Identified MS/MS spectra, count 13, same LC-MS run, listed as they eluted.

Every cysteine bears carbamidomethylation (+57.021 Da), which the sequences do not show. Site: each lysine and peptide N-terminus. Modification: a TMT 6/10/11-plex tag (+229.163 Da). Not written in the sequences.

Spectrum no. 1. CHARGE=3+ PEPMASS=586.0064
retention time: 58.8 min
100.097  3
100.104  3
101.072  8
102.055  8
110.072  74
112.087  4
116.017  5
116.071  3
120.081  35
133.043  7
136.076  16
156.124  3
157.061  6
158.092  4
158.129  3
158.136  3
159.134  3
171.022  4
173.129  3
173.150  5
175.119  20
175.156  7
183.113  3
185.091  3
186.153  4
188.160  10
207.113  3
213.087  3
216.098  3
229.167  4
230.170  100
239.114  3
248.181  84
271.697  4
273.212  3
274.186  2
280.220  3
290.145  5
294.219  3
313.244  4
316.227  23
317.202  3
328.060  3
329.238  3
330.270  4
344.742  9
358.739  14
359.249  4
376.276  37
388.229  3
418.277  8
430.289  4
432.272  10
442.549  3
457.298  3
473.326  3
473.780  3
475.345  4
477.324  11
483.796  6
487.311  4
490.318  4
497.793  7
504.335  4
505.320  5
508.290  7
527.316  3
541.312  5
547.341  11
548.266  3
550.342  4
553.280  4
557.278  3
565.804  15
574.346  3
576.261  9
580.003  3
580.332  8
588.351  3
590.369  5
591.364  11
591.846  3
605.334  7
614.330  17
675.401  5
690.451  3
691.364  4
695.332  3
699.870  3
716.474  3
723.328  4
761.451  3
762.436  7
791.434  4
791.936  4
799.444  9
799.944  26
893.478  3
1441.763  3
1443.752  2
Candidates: {"KEFMSQGNK": "high, 99%"}
Chemical formula: C69[13C]12H133N16[15N]3O21S | From protein: Complement C1r subcomponent (C1R, A0A3Q1MGP1)
Annotation: whole tag at 230.170, y1 at 376.276, imm F at 120.081, b2(2+) at 358.739, y3 at 547.341, b3(2+) at 432.272, imm E at 102.055, prec-NH3(3+) at 580.332, imm Q at 101.072, b4(2+) at 497.793, y5 at 762.436, b6(2+) at 605.334, y4 at 675.401, b5(2+) at 541.312, y1-NH3 at 359.249, y2 at 490.318, y6 at 893.478, b1(2+) at 294.219, prec-H2O(3+) at 580.003, b2 at 716.474

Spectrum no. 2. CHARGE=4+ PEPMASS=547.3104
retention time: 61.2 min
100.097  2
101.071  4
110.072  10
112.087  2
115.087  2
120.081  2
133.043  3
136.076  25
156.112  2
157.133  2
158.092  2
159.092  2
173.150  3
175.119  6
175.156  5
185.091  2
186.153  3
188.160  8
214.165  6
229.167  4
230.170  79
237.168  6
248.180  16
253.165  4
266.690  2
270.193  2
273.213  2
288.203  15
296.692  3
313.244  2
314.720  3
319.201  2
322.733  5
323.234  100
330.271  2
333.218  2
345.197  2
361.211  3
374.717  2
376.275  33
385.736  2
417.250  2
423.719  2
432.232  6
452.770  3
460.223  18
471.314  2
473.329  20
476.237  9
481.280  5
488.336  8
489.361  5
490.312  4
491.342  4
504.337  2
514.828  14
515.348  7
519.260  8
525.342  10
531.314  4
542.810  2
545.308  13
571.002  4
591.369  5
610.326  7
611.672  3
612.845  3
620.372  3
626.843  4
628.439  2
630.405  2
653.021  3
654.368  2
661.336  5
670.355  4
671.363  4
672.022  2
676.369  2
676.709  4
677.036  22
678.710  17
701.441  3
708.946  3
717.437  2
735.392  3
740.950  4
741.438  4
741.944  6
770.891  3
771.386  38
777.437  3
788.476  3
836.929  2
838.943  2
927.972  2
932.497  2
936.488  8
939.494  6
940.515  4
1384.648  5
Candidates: {"MDKAGQYSSDLRK": "high, 99%"}
Chemical formula: C86[13C]12H163N22[15N]3O28S
Annotation: y3(2+) at 323.234, whole tag at 230.170, b10(2+) at 771.386, y1 at 376.275, imm Y at 136.076, b6(2+) at 545.308, b2 at 476.237, y2-NH3 at 515.348, b5(2+) at 481.280, y11(3+) at 571.002, b7(2+) at 626.843, imm Q at 101.071, b8(2+) at 670.355, y3-NH3(2+) at 314.720, b4(2+) at 452.770, b1 at 361.211, b3(2+) at 417.250, y3-NH3 at 628.439, a1 at 333.218, imm R-NH3 at 112.087, prec-H2O(4+) at 542.810, y2(2+) at 266.690

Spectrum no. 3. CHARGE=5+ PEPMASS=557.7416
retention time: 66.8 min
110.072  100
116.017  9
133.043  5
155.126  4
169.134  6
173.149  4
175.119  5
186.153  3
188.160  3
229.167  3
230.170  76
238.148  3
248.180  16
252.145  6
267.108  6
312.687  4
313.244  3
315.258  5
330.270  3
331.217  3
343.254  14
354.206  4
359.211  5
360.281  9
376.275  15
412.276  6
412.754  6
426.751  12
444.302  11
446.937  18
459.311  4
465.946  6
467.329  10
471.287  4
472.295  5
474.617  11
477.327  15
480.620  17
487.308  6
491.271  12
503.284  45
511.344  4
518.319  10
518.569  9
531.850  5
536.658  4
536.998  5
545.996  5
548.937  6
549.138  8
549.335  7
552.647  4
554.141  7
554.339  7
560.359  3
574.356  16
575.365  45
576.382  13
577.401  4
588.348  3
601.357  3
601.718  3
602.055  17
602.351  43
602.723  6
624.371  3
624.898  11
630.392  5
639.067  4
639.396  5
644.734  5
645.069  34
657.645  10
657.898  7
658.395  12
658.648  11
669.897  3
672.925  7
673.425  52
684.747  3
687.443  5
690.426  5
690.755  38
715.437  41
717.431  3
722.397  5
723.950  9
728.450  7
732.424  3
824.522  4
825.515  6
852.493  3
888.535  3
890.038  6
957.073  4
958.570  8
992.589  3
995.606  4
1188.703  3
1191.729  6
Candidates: {"LCVLHEKTPVSEKVTK": "high, 99%"}
Chemical formula: C114[13C]16H222N26[15N]4O33S | From protein: Albumin (ALB, P02769)
Annotation: imm H at 110.072, whole tag at 230.170, y8(2+) at 673.425, y6(2+) at 575.365, b2 at 503.284, b3 at 602.351, b4 at 715.437, y12(3+) at 690.755, y11(3+) at 645.069, b7(3+) at 446.937, y10(3+) at 602.055, b8(3+) at 480.620, a3 at 574.356, y1 at 376.275, y2 at 477.327, b1 at 343.254, b5(2+) at 426.751, b6(2+) at 491.271, y7(2+) at 624.898, y4(2+) at 467.329, y9(2+) at 723.950, y13(3+) at 728.450, prec-NH3(5+) at 554.339, prec-H2O(5+) at 554.141, int(EK) at 487.308, int(HE) at 267.108, b10(3+) at 545.996, y5(2+) at 531.850, a1 at 315.258, imm C(cam) at 133.043, a4 at 687.443, y2-H2O at 459.311, b7(2+) at 669.897, int(HEK) at 624.371, b5 at 852.493

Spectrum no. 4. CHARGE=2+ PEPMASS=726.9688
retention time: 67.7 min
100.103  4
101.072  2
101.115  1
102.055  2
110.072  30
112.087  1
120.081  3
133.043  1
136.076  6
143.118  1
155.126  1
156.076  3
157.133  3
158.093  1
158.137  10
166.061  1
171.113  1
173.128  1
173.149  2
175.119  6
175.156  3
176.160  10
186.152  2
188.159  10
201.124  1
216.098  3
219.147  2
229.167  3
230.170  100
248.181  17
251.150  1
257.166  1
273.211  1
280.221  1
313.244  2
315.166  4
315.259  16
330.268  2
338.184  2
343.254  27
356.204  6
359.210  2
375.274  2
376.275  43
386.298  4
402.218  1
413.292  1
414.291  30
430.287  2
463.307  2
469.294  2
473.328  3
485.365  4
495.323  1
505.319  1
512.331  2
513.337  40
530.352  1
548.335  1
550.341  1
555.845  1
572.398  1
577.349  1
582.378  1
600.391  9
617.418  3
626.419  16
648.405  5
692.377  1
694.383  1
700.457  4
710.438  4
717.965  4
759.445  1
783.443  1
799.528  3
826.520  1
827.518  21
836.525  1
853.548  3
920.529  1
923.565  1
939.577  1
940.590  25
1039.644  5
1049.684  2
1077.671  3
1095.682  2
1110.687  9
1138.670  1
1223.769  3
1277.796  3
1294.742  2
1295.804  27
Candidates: {"LAVSQVIHK": "high, 99%"}
Chemical formula: C61[13C]8H119N15[15N]2O16 | From protein: Endopin 2C (Q32T06)
Annotation: whole tag at 230.170, y1 at 376.275, y2 at 513.337, b2 at 414.291, imm H at 110.072, b1 at 343.254, b6 at 827.518, a1 at 315.259, y3 at 626.419, b4 at 600.391, y8 at 1110.687, y7 at 1039.644, a3 at 485.365, b5-H2O at 710.438, a2 at 386.298, prec-H2O(2+) at 717.965, int(VSQ) at 315.166, b8 at 1077.671, int(SQ) at 216.098, y5 at 853.548, a6 at 799.528, imm Q at 101.072, y2-H2O at 495.323, y5-NH3 at 836.525, y8(2+) at 555.845, int(AV) at 171.113, b4-H2O at 582.378, int(IH) at 251.150, a4 at 572.398, int(AV-CO) at 143.118

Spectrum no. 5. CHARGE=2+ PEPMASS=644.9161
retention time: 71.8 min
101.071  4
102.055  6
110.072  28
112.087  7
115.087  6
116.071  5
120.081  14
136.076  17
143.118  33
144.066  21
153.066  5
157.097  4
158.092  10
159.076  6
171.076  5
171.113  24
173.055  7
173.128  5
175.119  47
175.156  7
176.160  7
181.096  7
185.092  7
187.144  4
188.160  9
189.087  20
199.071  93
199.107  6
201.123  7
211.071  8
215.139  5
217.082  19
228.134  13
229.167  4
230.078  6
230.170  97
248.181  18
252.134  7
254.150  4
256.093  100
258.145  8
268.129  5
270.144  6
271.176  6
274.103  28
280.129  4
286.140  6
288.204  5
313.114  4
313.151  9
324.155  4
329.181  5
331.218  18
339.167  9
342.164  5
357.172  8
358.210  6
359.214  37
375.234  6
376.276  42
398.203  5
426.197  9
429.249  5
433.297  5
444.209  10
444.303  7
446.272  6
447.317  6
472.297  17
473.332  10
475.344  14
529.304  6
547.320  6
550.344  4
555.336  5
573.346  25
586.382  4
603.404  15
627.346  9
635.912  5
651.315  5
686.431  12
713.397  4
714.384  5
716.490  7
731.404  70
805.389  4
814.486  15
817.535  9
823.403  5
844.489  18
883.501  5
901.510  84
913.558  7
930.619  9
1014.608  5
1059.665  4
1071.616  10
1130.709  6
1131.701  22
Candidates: {"ELTIQVK": "high, 99%"}
Chemical formula: C53[13C]8H107N11[15N]2O16 | From protein: Complement C3 (LOC528040, E1B805)
Annotation: whole tag at 230.170, y1 at 376.276, b1 at 359.214, b3 at 573.346, a1 at 331.218, b2 at 472.297, y3 at 603.404, b5 at 814.486, y2 at 475.344, b4 at 686.431, y5 at 817.535, y6 at 930.619, y4 at 716.490, a2 at 444.303, b6 at 913.558, imm E at 102.055, b3-H2O at 555.336, prec-H2O(2+) at 635.912, imm Q at 101.071, y3-NH3 at 586.382

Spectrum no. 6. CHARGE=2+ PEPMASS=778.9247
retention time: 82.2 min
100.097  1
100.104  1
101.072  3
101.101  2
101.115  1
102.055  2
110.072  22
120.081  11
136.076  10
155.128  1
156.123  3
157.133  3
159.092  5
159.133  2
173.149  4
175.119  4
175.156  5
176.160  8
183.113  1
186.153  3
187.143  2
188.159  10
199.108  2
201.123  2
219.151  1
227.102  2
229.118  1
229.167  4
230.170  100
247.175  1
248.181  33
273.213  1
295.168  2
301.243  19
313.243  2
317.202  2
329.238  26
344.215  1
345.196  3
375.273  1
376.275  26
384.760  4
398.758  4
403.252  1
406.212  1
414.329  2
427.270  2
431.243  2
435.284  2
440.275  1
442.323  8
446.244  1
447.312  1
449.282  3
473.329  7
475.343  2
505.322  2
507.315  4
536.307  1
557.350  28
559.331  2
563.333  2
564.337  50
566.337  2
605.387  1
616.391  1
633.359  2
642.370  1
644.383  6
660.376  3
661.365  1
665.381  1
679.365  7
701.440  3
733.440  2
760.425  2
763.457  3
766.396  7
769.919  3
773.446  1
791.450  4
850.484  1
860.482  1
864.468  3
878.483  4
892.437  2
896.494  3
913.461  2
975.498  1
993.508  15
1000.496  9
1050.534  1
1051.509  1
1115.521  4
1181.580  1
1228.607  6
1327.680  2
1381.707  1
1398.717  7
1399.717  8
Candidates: {"VTDVFETCK": "fairly high, 95%"}
Chemical formula: C63[13C]8H115N13[15N]2O21S | From protein: Alpha-protein kinase 2 (ALPK2, F1MKY9)
Annotation: whole tag at 230.170, y1 at 376.275, b1 at 329.238, a1 at 301.243, imm F at 120.081, y4 at 766.396, b4 at 644.383, y8 at 1228.607, b5 at 791.450, prec-H2O(2+) at 769.919, a5 at 763.457, imm E at 102.055, y5 at 913.461, b5-H2O at 773.446, y2 at 536.307, b8 at 1181.580

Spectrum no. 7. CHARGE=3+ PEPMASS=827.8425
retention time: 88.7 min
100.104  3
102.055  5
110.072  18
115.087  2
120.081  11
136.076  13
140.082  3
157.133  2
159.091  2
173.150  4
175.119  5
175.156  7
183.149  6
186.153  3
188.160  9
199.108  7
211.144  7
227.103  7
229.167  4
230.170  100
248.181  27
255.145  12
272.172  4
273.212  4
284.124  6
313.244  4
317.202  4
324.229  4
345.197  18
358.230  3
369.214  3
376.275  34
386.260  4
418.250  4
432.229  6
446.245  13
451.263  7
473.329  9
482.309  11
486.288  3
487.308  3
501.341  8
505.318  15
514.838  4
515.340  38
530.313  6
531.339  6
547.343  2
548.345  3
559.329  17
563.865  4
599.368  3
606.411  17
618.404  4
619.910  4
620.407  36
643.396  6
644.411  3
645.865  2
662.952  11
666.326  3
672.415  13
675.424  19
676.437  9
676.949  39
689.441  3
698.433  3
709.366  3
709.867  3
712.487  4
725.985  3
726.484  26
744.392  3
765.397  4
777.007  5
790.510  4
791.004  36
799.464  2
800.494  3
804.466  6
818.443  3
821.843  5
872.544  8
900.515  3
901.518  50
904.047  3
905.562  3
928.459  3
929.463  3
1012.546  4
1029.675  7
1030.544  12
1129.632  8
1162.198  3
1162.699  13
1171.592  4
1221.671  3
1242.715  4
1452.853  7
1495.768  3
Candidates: {"DTIIKPLLVEPEGLEK": "high, 99%"}
Chemical formula: C106[13C]12H200N21[15N]3O32 | From protein: Alpha-2-macroglobulin (A2M, Q7SIH1)
Annotation: whole tag at 230.170, y6 at 901.518, b8(2+) at 676.949, b5(2+) at 515.340, b10(2+) at 791.004, b7(2+) at 620.407, y1 at 376.275, b9(2+) at 726.484, y4 at 675.424, b1 at 345.197, b3 at 559.329, y2 at 505.318, b4 at 672.415, b2 at 446.245, y8 at 1129.632, b5 at 1029.675, y6(2+) at 451.263, int(EP) at 227.103, y11 at 1452.853, int(PL) at 211.144, int(EP-CO) at 199.108, y5 at 804.466, a3 at 531.339, int(PL-CO) at 183.149, int(PEG) at 284.124, prec-H2O(3+) at 821.843, imm E at 102.055, y7-H2O at 1012.546, b6(2+) at 563.865, int(PLL) at 324.229, y9 at 1242.715, y3 at 618.404, a2 at 418.250, a1 at 317.202, y12(2+) at 905.562, y2-H2O at 487.308, b12(2+) at 904.047

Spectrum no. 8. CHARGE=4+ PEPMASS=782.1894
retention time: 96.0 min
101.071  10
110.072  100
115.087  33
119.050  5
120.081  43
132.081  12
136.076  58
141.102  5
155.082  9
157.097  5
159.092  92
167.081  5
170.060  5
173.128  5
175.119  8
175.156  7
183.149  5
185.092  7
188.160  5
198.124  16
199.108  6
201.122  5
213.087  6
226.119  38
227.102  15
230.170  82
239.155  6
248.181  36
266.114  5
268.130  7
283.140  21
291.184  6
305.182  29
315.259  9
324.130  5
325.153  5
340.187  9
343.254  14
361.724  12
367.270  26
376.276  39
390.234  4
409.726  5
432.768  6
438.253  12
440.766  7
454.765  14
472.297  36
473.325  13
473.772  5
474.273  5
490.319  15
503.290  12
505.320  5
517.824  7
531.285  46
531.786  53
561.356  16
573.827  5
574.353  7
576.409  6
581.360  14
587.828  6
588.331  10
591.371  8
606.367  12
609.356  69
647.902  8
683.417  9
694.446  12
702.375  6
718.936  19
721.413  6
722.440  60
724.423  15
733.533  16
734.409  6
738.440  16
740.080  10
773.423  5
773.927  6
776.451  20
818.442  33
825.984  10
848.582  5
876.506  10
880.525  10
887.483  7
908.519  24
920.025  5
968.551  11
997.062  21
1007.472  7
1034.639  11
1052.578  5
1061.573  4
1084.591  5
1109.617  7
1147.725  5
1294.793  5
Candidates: {"IEHLWPQGPSTVDAAFLWDKK": "high, 99%"}
Chemical formula: C139[13C]12H228N31[15N]3O37 | From protein: Hemopexin (HPX, Q3SZV7)
Annotation: imm H at 110.072, imm W at 159.092, whole tag at 230.170, b3 at 609.356, b4 at 722.440, imm F at 120.081, y1 at 376.276, int(PQ) at 226.119, b2 at 472.297, b3(2+) at 305.182, y2(2+) at 367.270, b5 at 908.519, int(PQG) at 283.140, y14(2+) at 997.062, y9(2+) at 776.451, y8(2+) at 718.936, int(PQ-CO) at 198.124, y2 at 733.533, a3 at 581.360, b1 at 343.254, b5(2+) at 454.765, b6(2+) at 503.290, a4 at 694.446, b4(2+) at 361.724, y4 at 1034.639, y13(2+) at 968.551, a5 at 880.525, y10(2+) at 825.984, imm Q at 101.071, y16(3+) at 740.080, y11(2+) at 876.506, a1 at 315.259, int(GP) at 155.082, y7(2+) at 683.417, y6(2+) at 647.902, int(PS) at 185.092, y4(2+) at 517.824, y16(2+) at 1109.617, y5 at 1147.725, int(PS-H2O) at 167.081, int(PS-CO) at 157.097, y12(2+) at 920.025, y15-NH3(2+) at 1052.578, int(TV) at 201.122, y6 at 1294.793, int(TV-CO) at 173.128

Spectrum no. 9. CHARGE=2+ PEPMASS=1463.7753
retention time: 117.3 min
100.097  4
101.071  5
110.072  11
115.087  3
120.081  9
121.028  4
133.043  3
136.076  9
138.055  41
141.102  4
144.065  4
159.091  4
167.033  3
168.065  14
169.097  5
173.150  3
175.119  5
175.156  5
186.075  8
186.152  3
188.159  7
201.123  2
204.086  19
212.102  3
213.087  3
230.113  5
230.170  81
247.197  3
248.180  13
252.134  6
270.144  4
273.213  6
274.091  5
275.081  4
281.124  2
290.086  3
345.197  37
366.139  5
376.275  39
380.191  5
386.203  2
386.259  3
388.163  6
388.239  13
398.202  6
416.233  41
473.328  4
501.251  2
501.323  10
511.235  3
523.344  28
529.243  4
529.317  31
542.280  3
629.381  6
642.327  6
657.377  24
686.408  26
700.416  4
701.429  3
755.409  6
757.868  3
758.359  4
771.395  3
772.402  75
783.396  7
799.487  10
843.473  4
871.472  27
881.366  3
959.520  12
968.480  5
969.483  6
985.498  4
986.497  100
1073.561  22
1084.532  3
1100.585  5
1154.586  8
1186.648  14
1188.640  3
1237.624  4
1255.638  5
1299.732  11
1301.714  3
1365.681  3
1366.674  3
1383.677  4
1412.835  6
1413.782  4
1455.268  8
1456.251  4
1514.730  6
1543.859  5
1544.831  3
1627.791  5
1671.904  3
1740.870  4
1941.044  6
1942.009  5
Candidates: {"DALQDVDPATQMLLLNCLYFK": "high, 99%"}
Chemical formula: C126[13C]8H214N28[15N]2O38S2 | From protein: Serpin family D member 1 (SERPIND1, F6R4P6)
Annotation: b7 at 986.497, whole tag at 230.170, b5 at 772.402, b2 at 416.233, y1 at 376.275, b1 at 345.197, b3 at 529.317, y2 at 523.344, b6 at 871.472, y3 at 686.408, b4 at 657.377, y6 at 1073.561, y7 at 1186.648, a2 at 388.239, y5 at 959.520, y8 at 1299.732, y4 at 799.487, a3 at 501.323, imm F at 120.081, imm Y at 136.076, b9 at 1154.586, prec-NH3(2+) at 1455.268, int(PATQ) at 398.202, a4 at 629.381, b12 at 1514.730, int(LNC) at 388.163, y14 at 1941.044, int(PATQML) at 642.327, int(PAT-H2O) at 252.134, int(PA) at 169.097, imm Q at 101.071, y10 at 1543.859, int(TQ) at 230.113, b7-H2O at 968.480, b10 at 1255.638, int(PATQM) at 529.243, a6 at 843.473, int(NC) at 275.081, int(PAT) at 270.144, int(PA-CO) at 141.102, b11 at 1383.677, b10-H2O at 1237.624, int(DP) at 213.087, b11-NH3 at 1366.674, int(TQ-H2O) at 212.102, imm C(cam) at 133.043, y11 at 1671.904, b11-H2O at 1365.681, int(LLNC) at 501.251

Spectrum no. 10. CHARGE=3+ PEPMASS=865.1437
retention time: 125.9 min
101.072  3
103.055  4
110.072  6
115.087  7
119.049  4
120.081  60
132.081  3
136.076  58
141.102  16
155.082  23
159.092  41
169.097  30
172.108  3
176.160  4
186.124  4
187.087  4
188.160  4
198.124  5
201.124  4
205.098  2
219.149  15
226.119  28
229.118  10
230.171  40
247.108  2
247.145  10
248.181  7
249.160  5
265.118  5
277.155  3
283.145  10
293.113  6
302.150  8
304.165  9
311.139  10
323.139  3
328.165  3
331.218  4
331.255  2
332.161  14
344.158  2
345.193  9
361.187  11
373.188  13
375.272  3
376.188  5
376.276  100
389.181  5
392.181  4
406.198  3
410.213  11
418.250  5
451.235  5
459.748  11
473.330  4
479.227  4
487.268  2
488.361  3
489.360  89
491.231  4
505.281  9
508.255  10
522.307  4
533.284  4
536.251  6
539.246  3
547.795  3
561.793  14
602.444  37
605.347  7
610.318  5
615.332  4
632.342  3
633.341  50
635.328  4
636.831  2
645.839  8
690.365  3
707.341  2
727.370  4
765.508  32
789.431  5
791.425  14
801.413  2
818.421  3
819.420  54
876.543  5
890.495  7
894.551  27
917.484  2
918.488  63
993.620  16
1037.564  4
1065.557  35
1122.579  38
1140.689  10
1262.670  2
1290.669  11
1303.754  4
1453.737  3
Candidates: {"TSSQWVFGPAYFVEYLIK": "high, 99%"}
Chemical formula: C121[13C]8H187N23[15N]2O31 | From protein: Fetuin-B (FETUB, Q58D62)
Annotation: y1 at 376.276, y2 at 489.360, b6 at 918.488, imm F at 120.081, imm Y at 136.076, b5 at 819.420, b4 at 633.341, imm W at 159.092, whole tag at 230.171, b8 at 1122.579, y3 at 602.444, b7 at 1065.557, y4 at 765.508, int(PA) at 169.097, int(GPA) at 226.119, y5 at 894.551, int(GP) at 155.082, int(PA-CO) at 141.102, y6 at 993.620, int(VF-CO) at 219.149, a5 at 791.425, int(PAY) at 332.161, int(FGPA) at 373.188, b10 at 1290.669, int(YF-CO) at 283.145, y7 at 1140.689, int(YF) at 311.139, int(VF) at 247.145, int(VE) at 229.118, int(VFG) at 304.165, b3 at 505.281, int(FGP) at 302.150, a4 at 605.347, a6 at 890.495, int(EY) at 293.113, int(FVE) at 376.188, int(EY-CO) at 265.118, int(YL-CO) at 249.160, b2 at 418.250, y5-H2O at 876.543, int(GPAY) at 389.181, b4-H2O at 615.332, int(VE-CO) at 201.124, int(PAYF) at 479.227, int(VEY) at 392.181, b1 at 331.218, a7 at 1037.564, y8 at 1303.754, b11 at 1453.737, imm Q at 101.072, int(YL) at 277.155, int(EYL) at 406.198, int(FG) at 205.098, int(PAYFVE) at 707.341, b5-H2O at 801.413, b3-H2O at 487.268, a10 at 1262.670

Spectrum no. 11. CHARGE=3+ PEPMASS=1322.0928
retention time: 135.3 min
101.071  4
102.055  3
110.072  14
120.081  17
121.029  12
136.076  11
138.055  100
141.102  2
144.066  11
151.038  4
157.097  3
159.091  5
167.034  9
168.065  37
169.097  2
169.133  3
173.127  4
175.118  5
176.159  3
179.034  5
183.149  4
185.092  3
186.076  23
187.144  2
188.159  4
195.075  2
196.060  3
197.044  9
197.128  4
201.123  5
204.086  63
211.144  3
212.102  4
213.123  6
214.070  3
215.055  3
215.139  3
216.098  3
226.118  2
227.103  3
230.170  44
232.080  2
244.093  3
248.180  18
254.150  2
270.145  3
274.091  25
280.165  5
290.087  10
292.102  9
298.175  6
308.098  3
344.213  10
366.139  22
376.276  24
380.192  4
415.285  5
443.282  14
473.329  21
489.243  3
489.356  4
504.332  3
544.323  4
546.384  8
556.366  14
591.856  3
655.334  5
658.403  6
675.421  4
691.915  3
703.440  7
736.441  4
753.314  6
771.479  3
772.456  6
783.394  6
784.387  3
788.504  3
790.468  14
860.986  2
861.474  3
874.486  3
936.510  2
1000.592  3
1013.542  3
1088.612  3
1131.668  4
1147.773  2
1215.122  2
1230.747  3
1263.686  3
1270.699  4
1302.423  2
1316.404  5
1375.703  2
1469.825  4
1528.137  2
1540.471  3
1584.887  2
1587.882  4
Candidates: {"NVIFSPLSISIALAFLSLGAHDHTVTEILEGLK": "fairly high, 90%"}
Chemical formula: C178[13C]8H301N41[15N]2O51
Annotation: whole tag at 230.170, y1 at 376.276, imm F at 120.081, imm H at 110.072, b3 at 556.366, b5 at 790.468, b2 at 443.282, b1 at 344.213, y3 at 546.384, b4 at 703.440, b5-H2O at 772.456, y4-NH3 at 658.403, int(SPL) at 298.175, a2 at 415.285, int(SPL-H2O) at 280.165, prec-NH3(3+) at 1316.404, y2 at 489.356, y8 at 1131.668, y28(2+) at 1587.882, y4 at 675.421, imm E at 102.055, b7 at 1000.592, y9 at 1230.747, y5-NH3 at 771.479, y5 at 788.504, y13(2+) at 860.986

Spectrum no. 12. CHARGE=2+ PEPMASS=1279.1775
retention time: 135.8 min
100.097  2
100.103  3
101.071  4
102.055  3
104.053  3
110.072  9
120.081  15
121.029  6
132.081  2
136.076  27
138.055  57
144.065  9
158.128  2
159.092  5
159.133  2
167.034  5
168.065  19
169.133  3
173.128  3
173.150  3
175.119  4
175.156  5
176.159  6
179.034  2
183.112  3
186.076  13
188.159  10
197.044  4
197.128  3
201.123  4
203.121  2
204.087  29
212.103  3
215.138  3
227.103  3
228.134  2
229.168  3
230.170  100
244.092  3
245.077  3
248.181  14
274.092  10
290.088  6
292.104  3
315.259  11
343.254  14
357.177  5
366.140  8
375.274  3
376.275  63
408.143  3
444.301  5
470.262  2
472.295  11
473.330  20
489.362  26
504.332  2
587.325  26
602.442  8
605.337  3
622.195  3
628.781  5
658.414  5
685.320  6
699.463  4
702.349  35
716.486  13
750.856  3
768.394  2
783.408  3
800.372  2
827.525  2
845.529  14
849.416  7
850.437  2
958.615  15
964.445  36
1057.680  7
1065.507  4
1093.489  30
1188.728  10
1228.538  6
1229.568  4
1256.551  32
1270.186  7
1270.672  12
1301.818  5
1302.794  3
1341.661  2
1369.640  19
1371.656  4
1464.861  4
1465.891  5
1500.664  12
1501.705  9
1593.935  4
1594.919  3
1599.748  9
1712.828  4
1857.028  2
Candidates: {"LEDDFDEYIMVIENIIK": "high, 99%"}
Chemical formula: C111[13C]8H187N21[15N]2O36S | From protein: Complement C3 (C3, Q2UVX4)
Annotation: whole tag at 230.170, y1 at 376.275, b6 at 964.445, b4 at 702.349, b8 at 1256.551, b7 at 1093.489, imm Y at 136.076, y2 at 489.362, b3 at 587.325, b9 at 1369.640, y6 at 958.615, imm F at 120.081, b1 at 343.254, y5 at 845.529, y4 at 716.486, prec-NH3(2+) at 1270.672, b10 at 1500.664, a1 at 315.259, b2 at 472.295, y8 at 1188.728, b11 at 1599.748, y3 at 602.442, prec-H2O(2+) at 1270.186, b5 at 849.416, y7 at 1057.680, int(IEN) at 357.177, a2 at 444.301, y9 at 1301.818, y10 at 1464.861, y11 at 1593.935, y4-NH3 at 699.463, b12 at 1712.828, imm E at 102.055, imm M at 104.053, int(ED) at 245.077, int(EN) at 244.092, int(DEY) at 408.143, int(IENI) at 470.262, int(NI) at 228.134, y5-H2O at 827.525

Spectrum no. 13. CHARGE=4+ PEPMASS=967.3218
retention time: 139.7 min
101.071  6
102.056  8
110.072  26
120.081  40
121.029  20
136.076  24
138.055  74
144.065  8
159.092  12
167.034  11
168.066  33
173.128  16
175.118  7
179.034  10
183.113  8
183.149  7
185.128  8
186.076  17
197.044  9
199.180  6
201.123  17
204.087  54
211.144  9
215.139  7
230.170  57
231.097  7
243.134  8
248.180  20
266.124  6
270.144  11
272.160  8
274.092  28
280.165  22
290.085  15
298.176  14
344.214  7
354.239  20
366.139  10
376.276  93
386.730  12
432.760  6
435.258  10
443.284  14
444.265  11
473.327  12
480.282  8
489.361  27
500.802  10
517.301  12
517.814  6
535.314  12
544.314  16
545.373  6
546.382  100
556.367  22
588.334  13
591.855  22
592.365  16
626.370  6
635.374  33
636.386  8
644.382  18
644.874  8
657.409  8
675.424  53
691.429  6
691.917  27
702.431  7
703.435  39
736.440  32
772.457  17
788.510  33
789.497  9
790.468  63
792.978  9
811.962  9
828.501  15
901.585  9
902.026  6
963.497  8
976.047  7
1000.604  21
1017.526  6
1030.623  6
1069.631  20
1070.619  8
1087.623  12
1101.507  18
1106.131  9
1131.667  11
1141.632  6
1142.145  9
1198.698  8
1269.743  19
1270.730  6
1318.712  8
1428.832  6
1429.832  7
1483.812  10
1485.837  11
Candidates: {"NVIFSPLSISIALAFLSLGAHGPTVTEILEGLK": "fairly high, 90%"}
Chemical formula: C175[13C]8H299N39[15N]2O49 | From protein: Endopin 2C (Q32T06)
Annotation: y3 at 546.382, y1 at 376.276, b5 at 790.468, whole tag at 230.170, y4 at 675.424, imm F at 120.081, b4 at 703.435, y5 at 788.510, y2 at 489.361, imm H at 110.072, int(SPL-H2O) at 280.165, b3 at 556.367, b7 at 1000.604, b8-H2O at 1069.631, b10-H2O at 1269.743, b5-H2O at 772.457, int(LS) at 201.123, int(LS-CO) at 173.128, b2 at 443.284, int(SPL) at 298.176, b8 at 1087.623, y8 at 1131.667, y19(2+) at 1106.131, y13(2+) at 811.962, int(PL) at 211.144, y6 at 901.585, int(IA) at 185.128, y4-H2O at 657.409, int(LS-H2O) at 183.113, int(EI) at 243.134, int(SIA) at 272.160, imm E at 102.056, b8-NH3 at 1070.619, b1 at 344.214, int(EI-CO) at 215.139, y17(2+) at 976.047, y11 isotope at 1429.832, int(TE) at 231.097, int(PL-CO) at 183.149, int(GAH) at 266.124, y20(2+) at 1141.632, b10-NH3 at 1270.730, y7 at 1030.623, y11 at 1428.832

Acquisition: Sample: Bos taurus. Experimental condition: material: serum. The proteins were cleaved with trypsin. Spectra from Q Exactive.